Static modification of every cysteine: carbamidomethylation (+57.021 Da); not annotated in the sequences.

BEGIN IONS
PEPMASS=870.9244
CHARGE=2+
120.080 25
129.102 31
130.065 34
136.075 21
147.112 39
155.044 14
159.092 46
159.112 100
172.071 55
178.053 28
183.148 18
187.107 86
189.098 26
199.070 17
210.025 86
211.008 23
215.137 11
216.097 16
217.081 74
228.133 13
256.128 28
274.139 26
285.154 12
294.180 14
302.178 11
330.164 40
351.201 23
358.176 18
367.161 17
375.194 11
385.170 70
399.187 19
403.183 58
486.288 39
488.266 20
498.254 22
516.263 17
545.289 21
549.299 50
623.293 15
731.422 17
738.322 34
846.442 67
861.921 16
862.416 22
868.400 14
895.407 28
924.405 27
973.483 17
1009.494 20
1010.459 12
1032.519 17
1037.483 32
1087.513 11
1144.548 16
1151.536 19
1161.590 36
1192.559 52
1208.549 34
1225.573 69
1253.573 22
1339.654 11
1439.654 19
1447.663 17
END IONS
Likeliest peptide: RTVQFVDWCPTGFK, 0.90
Precursor error: -6.4 ppm
Intensity explained: 26%
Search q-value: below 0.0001
Observed mass: 1739.834 Da
Residues whose order the peaks leave open: R1-V6, P10-T11
Fragment ions:
120.08: imm(F)
129.10: y1-H2O
147.11: y1
159.09: imm(W)
256.13: int. PTG
294.18: y2
351.20: y3
549.30: y5
731.42: b6
846.44: b7
861.92: precursor-H2O++
862.42: precursor-NH3++
895.41: y7
1032.52: b8
1192.56: b9
1447.66: b12

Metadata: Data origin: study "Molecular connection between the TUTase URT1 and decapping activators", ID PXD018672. This sample is of Arabidopsis thaliana origin. Proteins were proteolysed with trypsin.